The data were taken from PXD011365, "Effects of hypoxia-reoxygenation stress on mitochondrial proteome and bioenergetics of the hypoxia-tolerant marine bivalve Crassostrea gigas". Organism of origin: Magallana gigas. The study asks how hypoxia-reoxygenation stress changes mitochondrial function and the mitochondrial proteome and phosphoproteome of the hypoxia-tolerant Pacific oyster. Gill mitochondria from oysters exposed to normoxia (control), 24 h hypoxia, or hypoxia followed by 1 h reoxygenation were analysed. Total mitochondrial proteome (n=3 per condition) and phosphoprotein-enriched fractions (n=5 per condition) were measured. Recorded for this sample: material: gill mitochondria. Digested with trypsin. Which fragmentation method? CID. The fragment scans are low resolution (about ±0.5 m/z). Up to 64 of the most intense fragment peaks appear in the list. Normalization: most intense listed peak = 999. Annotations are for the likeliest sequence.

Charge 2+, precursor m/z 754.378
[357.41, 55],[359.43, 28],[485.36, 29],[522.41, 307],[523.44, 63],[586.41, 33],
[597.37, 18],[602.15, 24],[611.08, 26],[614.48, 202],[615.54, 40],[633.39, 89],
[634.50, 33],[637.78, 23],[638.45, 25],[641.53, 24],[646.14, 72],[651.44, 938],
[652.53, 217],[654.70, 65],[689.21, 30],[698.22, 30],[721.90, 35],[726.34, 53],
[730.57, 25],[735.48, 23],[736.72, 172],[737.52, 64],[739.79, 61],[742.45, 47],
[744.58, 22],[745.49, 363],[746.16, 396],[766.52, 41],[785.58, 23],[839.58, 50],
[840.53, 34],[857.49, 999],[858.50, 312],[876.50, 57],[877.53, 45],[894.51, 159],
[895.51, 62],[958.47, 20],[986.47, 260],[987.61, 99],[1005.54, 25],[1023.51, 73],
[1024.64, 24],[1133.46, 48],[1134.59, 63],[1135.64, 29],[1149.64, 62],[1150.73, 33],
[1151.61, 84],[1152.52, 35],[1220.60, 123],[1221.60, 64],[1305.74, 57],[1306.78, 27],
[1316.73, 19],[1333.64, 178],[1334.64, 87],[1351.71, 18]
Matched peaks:
mz,ion
357.41,b3
359.43,y3
485.36,b4
522.41,y4
523.44,y4 13C
586.41,a5
597.37,b5-NH3
614.48,b5
615.54,b5 13C
633.39,y5-H2O
634.50,y5-H2O 13C
651.44,y5
652.53,y5 13C
742.45,b6
745.49,precursor-H2O^2+
766.52,y6
839.58,b7-H2O
857.49,b7
858.50,b7 13C
876.50,y7-H2O
894.51,y7
895.51,y7 13C
986.47,b8
987.61,b8 13C
1005.54,y8-H2O
1023.51,y8
1024.64,y8 13C
1134.59,y9-NH3
1135.64,y9-NH3 13C
1149.64,b9
1150.73,b9 13C
1151.61,y9
1152.52,y9 13C
1220.60,b10
1221.60,b10 13C
1305.74,a11
1316.73,b11-NH3
1333.64,b11
1334.64,b11 13C
Peptide call: ISRQEQDEYAIR
Assignment confidence: very high, 99%
Matched intensity: 80%
Bond coverage: 9 of 11
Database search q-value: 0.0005
Order taken from the database: I1-R3